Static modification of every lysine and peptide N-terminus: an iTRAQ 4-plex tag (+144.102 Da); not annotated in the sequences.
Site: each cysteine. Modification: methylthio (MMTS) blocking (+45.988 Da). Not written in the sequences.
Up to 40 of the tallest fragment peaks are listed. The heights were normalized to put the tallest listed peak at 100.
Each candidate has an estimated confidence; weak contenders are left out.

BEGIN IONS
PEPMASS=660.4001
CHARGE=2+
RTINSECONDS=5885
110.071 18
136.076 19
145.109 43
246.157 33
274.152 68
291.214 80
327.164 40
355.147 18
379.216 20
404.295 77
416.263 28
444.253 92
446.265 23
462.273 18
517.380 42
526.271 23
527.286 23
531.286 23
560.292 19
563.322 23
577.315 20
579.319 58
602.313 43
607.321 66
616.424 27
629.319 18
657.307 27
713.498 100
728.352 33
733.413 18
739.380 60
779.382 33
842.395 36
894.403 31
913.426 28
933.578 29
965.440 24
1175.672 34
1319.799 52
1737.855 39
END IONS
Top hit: EIGYPVILK
ID confidence: 99%
PTMs: only the fixed ones
Chemical formula: C58[13C]6H106N12[15N]2O15
Precursor error: -18.7 ppm
Explained intensity: 49%
Bonds covered: 7 of 8
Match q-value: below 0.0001
Precursor neutral mass: 1318.786 Da
Residues the ladder does not order: P5-V6
Fragment annotation:
ion	m/z
y1	291.214
y2	404.295
y3	517.380
y5	713.498
y7	933.578
b1	274.152
b3	444.253
b4	607.321
a1	246.157
a3	416.263
a4	579.319
imm. Y	136.076
cleaved tag	145.109

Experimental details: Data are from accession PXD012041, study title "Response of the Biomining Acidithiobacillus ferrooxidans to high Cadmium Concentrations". Source organism: Acidithiobacillus ferrooxidans ATCC 53993. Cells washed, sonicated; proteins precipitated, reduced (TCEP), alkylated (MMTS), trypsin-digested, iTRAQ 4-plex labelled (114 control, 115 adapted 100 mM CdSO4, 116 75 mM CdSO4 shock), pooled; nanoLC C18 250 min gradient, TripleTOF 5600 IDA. Experimental condition: strain: ATCC 53993; material: cells; itraq mix: control (114), adapted to 100 mM CdSO4 (115), 60 min shock in 75 mM CdSO4 (116). The proteins underwent trypsin digestion. Note that the instrument was TripleTOF 5600.